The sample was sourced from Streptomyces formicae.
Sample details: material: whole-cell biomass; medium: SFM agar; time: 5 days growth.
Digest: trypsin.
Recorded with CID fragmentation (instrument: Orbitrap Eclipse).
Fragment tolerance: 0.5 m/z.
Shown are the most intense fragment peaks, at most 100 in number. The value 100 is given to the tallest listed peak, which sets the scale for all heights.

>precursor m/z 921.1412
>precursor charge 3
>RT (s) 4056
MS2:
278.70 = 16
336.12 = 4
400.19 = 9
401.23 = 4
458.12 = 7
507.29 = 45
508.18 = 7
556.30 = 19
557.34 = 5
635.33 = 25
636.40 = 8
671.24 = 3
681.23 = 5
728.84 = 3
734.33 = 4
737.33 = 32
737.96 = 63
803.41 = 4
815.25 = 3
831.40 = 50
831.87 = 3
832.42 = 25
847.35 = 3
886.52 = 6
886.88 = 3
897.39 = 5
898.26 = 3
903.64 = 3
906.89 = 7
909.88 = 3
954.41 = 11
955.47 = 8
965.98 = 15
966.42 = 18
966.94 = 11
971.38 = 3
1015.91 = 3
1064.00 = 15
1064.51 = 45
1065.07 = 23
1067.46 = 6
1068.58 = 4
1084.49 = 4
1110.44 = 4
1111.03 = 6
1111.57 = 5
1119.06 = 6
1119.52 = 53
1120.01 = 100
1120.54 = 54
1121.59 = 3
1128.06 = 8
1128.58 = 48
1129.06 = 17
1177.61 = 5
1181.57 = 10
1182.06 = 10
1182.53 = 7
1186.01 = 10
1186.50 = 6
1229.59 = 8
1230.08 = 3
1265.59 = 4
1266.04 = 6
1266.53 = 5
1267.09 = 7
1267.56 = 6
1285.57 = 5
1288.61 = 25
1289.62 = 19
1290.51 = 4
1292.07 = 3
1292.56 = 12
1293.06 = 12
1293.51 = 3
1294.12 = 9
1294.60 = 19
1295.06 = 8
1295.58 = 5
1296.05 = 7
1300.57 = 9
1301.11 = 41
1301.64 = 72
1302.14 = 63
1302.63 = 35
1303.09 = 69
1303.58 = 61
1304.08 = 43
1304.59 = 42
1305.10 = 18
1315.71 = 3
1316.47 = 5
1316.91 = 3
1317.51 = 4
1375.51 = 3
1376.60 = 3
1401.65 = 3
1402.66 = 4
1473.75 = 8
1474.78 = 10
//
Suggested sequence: [TMTpro]-SDQPVPTSGDIYLIGGGEDRPQR
P(correct): 99%
Modifications: a TMTpro tag on the N-terminus
Monoisotopic mass: 2760.4003 Da
Share of listed intensity explained: 28%
Cleavages seen: 13 of 22
Source protein: Lipid II isoglutaminyl synthase (glutamine-hydrolyzing) subunit GatD (gatD, A0A291Q1I9)
Protein's organism: Streptomyces formicae
Peak assignments: 400.19 y3+ +PQR; 556.30 y4+ +R; 278.70 y4++; 671.24 y5+ +D; 336.12 y5++; 971.38 y9+; 1084.49 y10+ +I; 1473.75 y13+ +IYL; 737.33 y13++; 966.42 y18++; 1064.51 y20++ +PV; 1128.06 y21++ +Q; 1186.01 y22++ +D; 507.29 b2+ +[TMTpro]-SD; 635.33 b3+ +Q; 831.40 b5+ +PV; 1288.61 b10+; 1401.65 b11+ +I; 1181.57 b20++; 1230.08 b21++ +P; 1294.60 b22++ +Q; 897.39 y8-NH3+; 954.41 y9-NH3+; 1067.46 y10-NH3+; 803.41 a5+; 508.18 b2+ iso1; 557.34 y4+ iso1; 636.40 b3+ iso1; 898.26 y8-NH3+ iso1; 955.47 y9-NH3+ iso1; 1068.58 y10-NH3+ iso1; 1289.62 b10+ iso1